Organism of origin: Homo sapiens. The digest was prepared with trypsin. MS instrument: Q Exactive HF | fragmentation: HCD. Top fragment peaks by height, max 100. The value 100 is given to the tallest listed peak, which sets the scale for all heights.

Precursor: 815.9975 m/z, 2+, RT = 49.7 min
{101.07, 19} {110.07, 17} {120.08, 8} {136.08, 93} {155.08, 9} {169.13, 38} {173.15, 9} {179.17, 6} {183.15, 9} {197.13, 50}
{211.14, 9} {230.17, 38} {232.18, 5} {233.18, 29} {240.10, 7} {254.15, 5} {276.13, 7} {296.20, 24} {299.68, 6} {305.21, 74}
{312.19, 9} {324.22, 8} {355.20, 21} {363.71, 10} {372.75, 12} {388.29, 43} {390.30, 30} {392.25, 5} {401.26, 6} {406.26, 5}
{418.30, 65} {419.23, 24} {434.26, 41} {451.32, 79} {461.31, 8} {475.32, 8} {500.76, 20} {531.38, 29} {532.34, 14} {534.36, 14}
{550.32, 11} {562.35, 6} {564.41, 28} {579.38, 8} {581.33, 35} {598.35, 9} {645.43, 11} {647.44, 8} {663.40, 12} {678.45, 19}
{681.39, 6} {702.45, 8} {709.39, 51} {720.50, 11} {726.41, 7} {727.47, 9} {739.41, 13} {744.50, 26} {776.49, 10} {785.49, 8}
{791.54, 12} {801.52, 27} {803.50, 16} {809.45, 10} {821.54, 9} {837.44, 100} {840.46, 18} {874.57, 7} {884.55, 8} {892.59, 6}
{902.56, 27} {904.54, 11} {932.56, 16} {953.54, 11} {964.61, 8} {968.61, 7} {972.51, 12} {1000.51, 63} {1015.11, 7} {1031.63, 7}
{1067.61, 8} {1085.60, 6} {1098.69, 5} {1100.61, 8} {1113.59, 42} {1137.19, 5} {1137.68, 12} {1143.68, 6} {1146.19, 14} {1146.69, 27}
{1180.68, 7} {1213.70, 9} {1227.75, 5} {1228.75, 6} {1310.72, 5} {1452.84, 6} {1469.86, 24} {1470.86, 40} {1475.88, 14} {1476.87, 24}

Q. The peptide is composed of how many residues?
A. 8 residues long.

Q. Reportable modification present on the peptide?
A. Yes, specifically a TMTpro tag on the N-terminus, carbamidomethylation on C6 and a TMTpro tag on K8.

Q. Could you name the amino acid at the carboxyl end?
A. It is lysine (K).

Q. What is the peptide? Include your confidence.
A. (+304.21)-LLFLTC(+57.02)QK(+304.21)
P(correct): 99%
Alternative assignments: none close

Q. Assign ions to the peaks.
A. y1 (451.32), y2 (579.38), y3 (739.41), y4 (840.46), y5 (953.54), y6 (1100.61), y7 (1213.70), b1 (418.30), b2 (531.38), b3 (678.45), b4 (791.54), b5 (892.59), b7 (1180.68), y2-17 (562.35), b5-18 (874.57), a1 (390.30), imm(Q) (101.07), imm(F) (120.08), intact tag (305.21)

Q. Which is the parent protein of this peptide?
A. Kinetochore-associated protein 1 (KNTC1, P50748), residues 1102 to 1109.

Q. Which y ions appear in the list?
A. y1, y2, y3, y4, y5, y6 and y7.

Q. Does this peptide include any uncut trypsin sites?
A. Missed cleavages: none.